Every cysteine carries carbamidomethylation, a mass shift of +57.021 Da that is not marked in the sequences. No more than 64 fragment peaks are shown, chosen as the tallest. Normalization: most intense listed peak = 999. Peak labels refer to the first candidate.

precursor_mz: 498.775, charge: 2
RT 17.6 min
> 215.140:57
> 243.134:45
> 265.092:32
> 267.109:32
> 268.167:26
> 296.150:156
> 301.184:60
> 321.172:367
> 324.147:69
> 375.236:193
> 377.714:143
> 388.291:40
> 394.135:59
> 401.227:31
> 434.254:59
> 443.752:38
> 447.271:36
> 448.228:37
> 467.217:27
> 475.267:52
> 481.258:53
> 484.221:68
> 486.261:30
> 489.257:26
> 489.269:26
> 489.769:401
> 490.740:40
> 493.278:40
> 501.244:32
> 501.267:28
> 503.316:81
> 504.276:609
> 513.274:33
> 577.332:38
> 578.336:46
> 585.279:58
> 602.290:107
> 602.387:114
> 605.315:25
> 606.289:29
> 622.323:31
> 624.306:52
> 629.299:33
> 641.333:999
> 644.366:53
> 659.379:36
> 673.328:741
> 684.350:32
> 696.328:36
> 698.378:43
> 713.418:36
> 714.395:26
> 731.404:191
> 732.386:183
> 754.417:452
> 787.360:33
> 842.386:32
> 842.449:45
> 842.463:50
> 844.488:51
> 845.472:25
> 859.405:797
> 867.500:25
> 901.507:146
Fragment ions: [(375.24, "y3"), (504.28, "y4"), (641.33, "y5"), (321.17, "y5++"), (754.42, "y6"), (377.71, "y6++"), (867.50, "y7"), (434.25, "y7++"), (243.13, "b2"), (493.28, "b4"), (622.32, "b5"), (486.26, "y4-H2O"), (624.31, "y5-NH3"), (475.27, "b4-H2O"), (215.14, "a2"), (489.77, "p-H2O++"), (267.11, "HE internal")]
Leading candidate: ELIHESLR
ID confidence: 99%
Runners-up: n/a
Mods: none | Theoretical neutral mass: 995.5400 Da | Matched intensity: 47% | Bonds covered: 5 of 7 | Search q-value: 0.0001 | Observed mass: 995.535 Da
Likely co-fragmented peptide: HWATYYR, 2+, precursor 498.74. Ions: b2 324.15, y3 501.24, y4 602.29, y5 673.33, y6 859.41

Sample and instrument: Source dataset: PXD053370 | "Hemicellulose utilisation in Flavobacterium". Sample species: Flavobacterium sp. F52. Conditions of this sample: strain: DSM2064 (UW101); material: whole cells; medium: minimal A medium with xyloglucan. The digestion used trypsin. Analysis was carried out on Orbitrap Fusion.